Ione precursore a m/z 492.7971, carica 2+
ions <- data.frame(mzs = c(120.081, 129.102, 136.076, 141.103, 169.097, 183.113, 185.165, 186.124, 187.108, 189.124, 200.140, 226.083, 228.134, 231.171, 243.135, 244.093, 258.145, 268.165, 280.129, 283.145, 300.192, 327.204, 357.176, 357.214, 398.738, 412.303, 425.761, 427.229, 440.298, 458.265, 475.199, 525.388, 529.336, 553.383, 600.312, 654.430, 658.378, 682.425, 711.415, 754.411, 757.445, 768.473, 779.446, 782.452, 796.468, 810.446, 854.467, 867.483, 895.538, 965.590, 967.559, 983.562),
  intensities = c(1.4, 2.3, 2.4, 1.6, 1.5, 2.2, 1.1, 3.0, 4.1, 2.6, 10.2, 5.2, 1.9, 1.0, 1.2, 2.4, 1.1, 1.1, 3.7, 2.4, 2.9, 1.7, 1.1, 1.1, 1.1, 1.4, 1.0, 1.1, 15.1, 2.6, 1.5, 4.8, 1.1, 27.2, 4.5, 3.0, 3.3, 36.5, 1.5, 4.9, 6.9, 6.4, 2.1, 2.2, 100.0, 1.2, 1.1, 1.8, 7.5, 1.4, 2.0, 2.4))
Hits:
1) RAVLIENVA - 99%
PTMs: none; Molecular formula: C43H77N13O13; Error: +3.3 ppm; Backbone bonds with an ion: 7 of 8; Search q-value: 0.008; From protein: Glutathione peroxidase 2 (GPX2, P18283); Protein positions: 29-37
Annotation: {"y2": 189.124, "internal EN-H2O": 226.083, "internal IE": 243.135, "internal EN": 244.093, "internal IEN": 357.176, "b7^2": 398.738, "a4": 412.303, "b4": 440.298, "a5": 525.388, "b5": 553.383, "a6": 654.430, "y6": 658.378, "b6": 682.425, "y7": 757.445, "a7": 768.473, "b7-NH3": 779.446, "b7": 796.468, "b8": 895.538}

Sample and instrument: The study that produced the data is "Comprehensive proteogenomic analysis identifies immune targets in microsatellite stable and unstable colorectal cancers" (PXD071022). The sample analysed here came from Homo sapiens. Experimental condition: material: primary tumor tissue (large intestine); clinical group: mucinous adenocarcinoma; extract: HLA class I peptides (W6/32 immunoprecipitation). The peptides were analyzed without enzymatic digestion. The measurements were made on Orbitrap Ascend.